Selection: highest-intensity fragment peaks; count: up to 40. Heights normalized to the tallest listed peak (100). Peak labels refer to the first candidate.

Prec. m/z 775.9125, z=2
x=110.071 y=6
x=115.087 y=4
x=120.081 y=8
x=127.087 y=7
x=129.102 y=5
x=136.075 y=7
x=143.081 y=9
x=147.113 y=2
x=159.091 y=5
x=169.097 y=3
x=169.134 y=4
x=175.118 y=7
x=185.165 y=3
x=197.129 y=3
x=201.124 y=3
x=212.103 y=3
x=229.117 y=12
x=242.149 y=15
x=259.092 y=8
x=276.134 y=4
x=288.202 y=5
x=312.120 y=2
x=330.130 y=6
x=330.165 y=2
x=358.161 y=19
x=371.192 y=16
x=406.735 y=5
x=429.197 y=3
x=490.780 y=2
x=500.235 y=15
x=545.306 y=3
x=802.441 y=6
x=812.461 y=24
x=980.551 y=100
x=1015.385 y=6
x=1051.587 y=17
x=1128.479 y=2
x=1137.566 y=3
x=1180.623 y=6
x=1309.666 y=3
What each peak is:
115.087 → a1
143.081 → b1
169.097 → int. AP
175.118 → y1
201.124 → int. VE-CO
229.117 → int. VE
242.149 → b2
259.092 → int. EE
288.202 → y2
312.120 → int. EEA-H2O
330.130 → int. EEA
358.161 → int. VEE
371.192 → b3
406.735 → y8++
429.197 → int. VEEA
490.780 → y10++
500.235 → b4
545.306 → y5
812.461 → y8
980.551 → y10
1051.587 → y11
1180.623 → y12
1309.666 → y13
Top candidate: (+43.01)-VVEEAPAPGLGAELR - fairly confident
Formula: C67H111N19O23
Precursor mass error: +0.3 ppm
Share of listed intensity explained: 79%
Cleavages seen: 9 of 14
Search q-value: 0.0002
Measured neutral mass: 1549.810 Da

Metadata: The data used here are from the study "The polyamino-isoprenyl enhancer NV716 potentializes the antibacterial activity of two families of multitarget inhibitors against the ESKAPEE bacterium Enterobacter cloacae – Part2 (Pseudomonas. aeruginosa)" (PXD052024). The sample was taken from Pseudomonas aeruginosa BWHPSA046. Sample details: strain: PAO1; material: total cell lysate; extract: streptavidin enrichment of desthiobiotin-clicked proteins. The peptides come from proteins digested with trypsin. The peptides were measured on Q Exactive Plus. Fragment m/z values are singly charged equivalents where a charge could be assigned, and as recorded otherwise.